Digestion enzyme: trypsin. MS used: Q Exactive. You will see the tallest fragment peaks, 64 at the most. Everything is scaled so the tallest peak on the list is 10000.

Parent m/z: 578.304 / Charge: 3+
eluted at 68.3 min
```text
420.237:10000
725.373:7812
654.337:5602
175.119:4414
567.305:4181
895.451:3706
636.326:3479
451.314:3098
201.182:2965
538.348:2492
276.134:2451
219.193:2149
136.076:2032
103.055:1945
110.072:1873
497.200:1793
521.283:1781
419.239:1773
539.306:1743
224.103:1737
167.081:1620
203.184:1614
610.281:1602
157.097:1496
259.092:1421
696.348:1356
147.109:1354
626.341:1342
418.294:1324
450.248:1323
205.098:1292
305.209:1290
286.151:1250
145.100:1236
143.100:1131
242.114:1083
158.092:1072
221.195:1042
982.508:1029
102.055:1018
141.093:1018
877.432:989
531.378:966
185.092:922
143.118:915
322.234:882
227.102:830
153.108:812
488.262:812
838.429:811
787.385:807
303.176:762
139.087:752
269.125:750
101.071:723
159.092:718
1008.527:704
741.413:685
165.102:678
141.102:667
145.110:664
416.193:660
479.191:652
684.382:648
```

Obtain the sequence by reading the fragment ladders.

Precursor m/z 578.304 at 3+ works out to 1731.890 Da neutral mass.

The y ladder begins at 19.018 (water plus a proton) and is read from the C-terminus:
y1 175.119: +156.101 = R
y2 303.176: +128.057 = Q
y3 450.248: +147.072 = F
y4 521.283: +71.035 = A
y6 725.373: +204.090 = a gap that fits F + G (order open)
y? 982.508: +257.135 = a gap that fits A + W, or R + T (order open)
From the last y ion to the intact peptide (MH+): 750.39 = a gap of unknown composition

b ladder (N-terminus first), start = proton (1.007):
b1 420.237: +419.230 = D with the terminal +304.21
b2 567.305: +147.068 = F
b3 654.337: +87.032 = S
b5 838.429: +184.092 = a gap that fits P + S (order open)
b6 895.451: +57.022 = G
b7 1008.527: +113.076 = L/I

Between the cleavages of b 654.337 and y 982.508, by the precursor mass: 97.06 = P
Between the cleavages of b 838.429 and y 982.508, by the precursor mass: 87.03 = S

Combined: (itraq8)-DFSPSGL(204.090 Da)AFQR. These steps give only the mass of each gap. Mass does not tell L from I, so L stands for either.

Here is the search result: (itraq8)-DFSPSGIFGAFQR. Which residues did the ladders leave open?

FG accounts for the 204.090 gap (calc. 204.090).
Peptide mass: 1731.889 Da (calculated).

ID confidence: secure
Annotation: 175.119 is y1; 303.176 is y2; 450.248 is y3; 521.283 is y4; 725.373 is y6; 982.508 is y9; 420.237 is b1; 567.305 is b2; 654.337 is b3; 838.429 is b5; 895.451 is b6; 1008.527 is b7; 158.092 is y1-NH3; 286.151 is y2-NH3; 636.326 is b3-H2O; 877.432 is b6-H2O; 539.306 is a2; 626.341 is a3; 157.097 is internal-SP-CO; 167.081 is internal-SP-H2O; 185.092 is internal-SP; 205.098 is internal-FG; 224.103 is internal-PSG-H2O; 242.114 is internal-PSG; 276.134 is internal-FQ; 101.071 is Imm-Q